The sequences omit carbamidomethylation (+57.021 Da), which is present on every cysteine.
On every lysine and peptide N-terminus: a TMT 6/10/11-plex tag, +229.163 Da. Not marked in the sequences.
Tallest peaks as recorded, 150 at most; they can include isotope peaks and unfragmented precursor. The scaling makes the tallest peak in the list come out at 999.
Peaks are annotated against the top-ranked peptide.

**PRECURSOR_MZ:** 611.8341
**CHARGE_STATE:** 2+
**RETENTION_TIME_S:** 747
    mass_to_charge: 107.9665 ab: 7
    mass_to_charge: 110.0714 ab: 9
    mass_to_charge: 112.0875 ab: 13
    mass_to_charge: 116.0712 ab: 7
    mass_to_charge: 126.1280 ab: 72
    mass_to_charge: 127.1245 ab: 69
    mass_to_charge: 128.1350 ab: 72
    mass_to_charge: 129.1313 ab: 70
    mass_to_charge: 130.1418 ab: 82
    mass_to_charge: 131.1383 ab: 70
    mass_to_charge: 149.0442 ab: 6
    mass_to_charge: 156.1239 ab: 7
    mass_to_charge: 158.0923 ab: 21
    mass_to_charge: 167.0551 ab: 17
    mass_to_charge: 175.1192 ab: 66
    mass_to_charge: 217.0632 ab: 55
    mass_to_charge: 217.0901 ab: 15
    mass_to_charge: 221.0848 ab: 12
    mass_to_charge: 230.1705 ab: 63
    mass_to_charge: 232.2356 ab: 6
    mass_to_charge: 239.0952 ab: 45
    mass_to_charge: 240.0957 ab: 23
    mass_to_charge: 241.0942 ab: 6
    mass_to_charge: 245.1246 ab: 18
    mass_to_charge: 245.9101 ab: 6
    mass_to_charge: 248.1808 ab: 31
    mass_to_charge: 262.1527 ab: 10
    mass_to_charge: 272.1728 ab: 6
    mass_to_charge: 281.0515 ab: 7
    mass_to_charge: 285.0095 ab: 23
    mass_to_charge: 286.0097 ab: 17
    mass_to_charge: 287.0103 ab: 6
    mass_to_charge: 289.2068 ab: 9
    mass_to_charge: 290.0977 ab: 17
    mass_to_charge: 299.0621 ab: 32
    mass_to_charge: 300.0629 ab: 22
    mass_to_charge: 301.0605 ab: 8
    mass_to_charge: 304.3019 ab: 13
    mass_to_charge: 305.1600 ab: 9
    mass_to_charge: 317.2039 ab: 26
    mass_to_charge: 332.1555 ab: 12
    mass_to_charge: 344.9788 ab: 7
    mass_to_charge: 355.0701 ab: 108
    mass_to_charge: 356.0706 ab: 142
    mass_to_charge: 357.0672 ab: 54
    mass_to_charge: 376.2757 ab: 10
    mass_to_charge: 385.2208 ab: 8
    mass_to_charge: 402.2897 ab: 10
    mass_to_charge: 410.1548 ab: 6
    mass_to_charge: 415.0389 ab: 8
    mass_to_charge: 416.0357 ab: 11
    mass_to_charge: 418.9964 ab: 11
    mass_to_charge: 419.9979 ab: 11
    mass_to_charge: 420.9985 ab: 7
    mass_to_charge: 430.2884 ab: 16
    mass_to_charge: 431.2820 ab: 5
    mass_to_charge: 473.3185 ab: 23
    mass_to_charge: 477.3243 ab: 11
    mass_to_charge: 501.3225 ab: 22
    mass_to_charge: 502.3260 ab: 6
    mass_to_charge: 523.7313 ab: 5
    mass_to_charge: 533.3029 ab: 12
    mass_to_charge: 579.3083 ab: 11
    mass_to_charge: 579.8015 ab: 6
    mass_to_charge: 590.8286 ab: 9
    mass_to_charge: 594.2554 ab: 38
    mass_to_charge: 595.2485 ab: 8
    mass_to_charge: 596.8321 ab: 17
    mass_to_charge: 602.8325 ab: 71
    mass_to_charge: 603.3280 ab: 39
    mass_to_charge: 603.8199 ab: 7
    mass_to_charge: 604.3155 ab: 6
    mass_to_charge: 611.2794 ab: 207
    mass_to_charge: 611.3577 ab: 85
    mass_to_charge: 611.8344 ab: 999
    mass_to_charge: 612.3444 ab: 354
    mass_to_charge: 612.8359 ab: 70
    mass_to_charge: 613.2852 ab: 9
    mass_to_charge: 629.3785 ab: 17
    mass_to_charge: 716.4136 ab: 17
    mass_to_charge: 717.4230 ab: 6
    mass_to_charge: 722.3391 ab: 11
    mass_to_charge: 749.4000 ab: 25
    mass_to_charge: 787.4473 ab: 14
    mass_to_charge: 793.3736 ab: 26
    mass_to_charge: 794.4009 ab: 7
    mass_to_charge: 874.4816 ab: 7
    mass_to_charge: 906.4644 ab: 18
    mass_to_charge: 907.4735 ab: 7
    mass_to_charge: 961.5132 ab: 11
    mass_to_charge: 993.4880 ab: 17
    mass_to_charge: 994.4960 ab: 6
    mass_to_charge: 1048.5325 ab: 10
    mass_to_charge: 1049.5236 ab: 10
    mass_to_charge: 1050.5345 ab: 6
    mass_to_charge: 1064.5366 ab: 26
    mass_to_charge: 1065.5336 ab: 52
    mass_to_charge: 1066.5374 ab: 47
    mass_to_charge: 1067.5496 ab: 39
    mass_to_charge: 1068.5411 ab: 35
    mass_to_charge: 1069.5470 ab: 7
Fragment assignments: 112.0875 R-NH3 immonium, 126.1280 reporter, 127.1245 reporter, 128.1350 reporter, 129.1313 reporter, 130.1418 reporter, 131.1383 reporter, 158.0923 y1-NH3, 175.1192 y1, 230.1705 whole tag, 245.1246 y2-NH3, 262.1527 y2, 289.2068 a1, 317.2039 b1, 332.1555 y3-NH3, 402.2897 a2, 430.2884 b2, 473.3185 a3, 501.3225 b3, 502.3260 b3 13C, 602.8325 p-H2O^2, 611.8344 p^2, 629.3785 b4, 716.4136 b5, 717.4230 b5 13C, 722.3391 y7, 787.4473 b6, 793.3736 y8, 874.4816 b7, 906.4644 y9, 907.4735 y9 13C, 961.5132 b8, 1048.5325 b9
Peptide call: SLAQSASSSR - confident
Monoisotopic mass: 1221.6516 Da | Mass error: +1.7 ppm | Matched intensity: 50% | From protein: G patch domain containing 1 (Gpatch1, A0ABK0L2T3) | Position in protein: 465-474 | Species: Rattus norvegicus | Measured neutral mass: 1221.654 Da | Stretches of unproven order: none

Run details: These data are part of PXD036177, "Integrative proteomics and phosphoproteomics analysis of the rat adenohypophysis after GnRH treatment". Taxon: Rattus norvegicus. Sample details: material: adenohypophysis; multiplexed conditions: negative control and GnRH (gonadorelin) treated. Digestion protease: trypsin. Instrument used: Q Exactive HF. Fragmentation used: HCD.